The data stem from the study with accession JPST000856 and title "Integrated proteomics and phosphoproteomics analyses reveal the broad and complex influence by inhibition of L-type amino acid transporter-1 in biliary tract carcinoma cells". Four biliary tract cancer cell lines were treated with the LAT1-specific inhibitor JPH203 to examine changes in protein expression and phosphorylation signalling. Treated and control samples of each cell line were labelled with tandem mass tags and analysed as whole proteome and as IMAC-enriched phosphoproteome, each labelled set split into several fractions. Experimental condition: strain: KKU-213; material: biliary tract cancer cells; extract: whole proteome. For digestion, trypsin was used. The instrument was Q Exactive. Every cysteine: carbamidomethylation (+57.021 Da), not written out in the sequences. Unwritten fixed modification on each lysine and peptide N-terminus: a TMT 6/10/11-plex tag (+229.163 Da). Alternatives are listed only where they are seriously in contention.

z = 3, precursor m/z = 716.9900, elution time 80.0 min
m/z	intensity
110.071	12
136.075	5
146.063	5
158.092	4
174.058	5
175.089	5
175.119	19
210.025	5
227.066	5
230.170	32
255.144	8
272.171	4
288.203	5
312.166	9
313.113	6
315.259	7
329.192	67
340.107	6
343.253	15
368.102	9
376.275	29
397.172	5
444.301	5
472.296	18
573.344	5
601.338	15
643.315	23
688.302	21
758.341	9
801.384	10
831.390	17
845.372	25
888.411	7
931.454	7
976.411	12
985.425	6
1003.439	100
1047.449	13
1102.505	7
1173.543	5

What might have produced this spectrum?
LEEDDGDVAMSDAQDGPR (0.99)

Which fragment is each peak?
158.092 is y1-NH3; 175.119 is y1; 230.170 is cleaved tag; 255.144 is y2-NH3; 272.171 is y2; 312.166 is y3-NH3; 315.259 is a1; 329.192 is y3; 343.253 is b1; 444.301 is a2; 472.296 is b2; 573.344 is a3; 601.338 is b3; 643.315 is y6; 758.341 is y7; 831.390 is b5; 845.372 is y8; 888.411 is b6; 976.411 is y9; 985.425 is b7-H2O; 1003.439 is b7; 1047.449 is y10; 1102.505 is b8; 1173.543 is b9

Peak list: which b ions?
b1, b2, b3, b5, b6, b7, b8 and b9.

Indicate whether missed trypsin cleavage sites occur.
No site was missed.